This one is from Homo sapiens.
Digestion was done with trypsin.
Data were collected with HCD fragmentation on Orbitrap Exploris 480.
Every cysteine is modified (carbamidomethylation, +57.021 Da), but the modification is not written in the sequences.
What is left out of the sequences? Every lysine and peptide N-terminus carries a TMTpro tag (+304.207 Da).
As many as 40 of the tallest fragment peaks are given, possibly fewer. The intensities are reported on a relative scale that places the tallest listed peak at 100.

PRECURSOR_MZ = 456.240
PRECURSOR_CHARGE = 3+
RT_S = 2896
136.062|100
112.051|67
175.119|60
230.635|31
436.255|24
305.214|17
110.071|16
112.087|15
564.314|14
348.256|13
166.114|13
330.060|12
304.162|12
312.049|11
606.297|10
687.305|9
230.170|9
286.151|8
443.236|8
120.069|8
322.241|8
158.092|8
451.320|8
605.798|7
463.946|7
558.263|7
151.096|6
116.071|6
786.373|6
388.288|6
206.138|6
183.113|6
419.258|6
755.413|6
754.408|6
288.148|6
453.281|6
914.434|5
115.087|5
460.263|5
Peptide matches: {"MQVEDERR": "99%"}
Elemental formula: C49[13C]7H96N16[15N]2O19S | Calculated monoisotopic mass: 1365.6995 Da | Backbone bonds with an ion: 6 of 7 | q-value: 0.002 | Protein match: Myosin-10 (MYH10, P35580) | Position in protein: 1856-1863 | Protein's organism: Homo sapiens | Order not shown by the fragments: V3-E4
Peak assignments:
* 175.119 = y1
* 166.114 = y2^2
* 460.263 = y3
* 230.635 = y3^2
* 288.148 = y4^2
* 436.255 = b1
* 564.314 = b2
* 158.092 = y1-17
* 443.236 = y3-17
* 558.263 = y4-17
* 687.305 = y5-17
* 786.373 = y6-17
* 914.434 = y7-17
* 112.087 = immonium R-17
* 305.214 = cleaved tag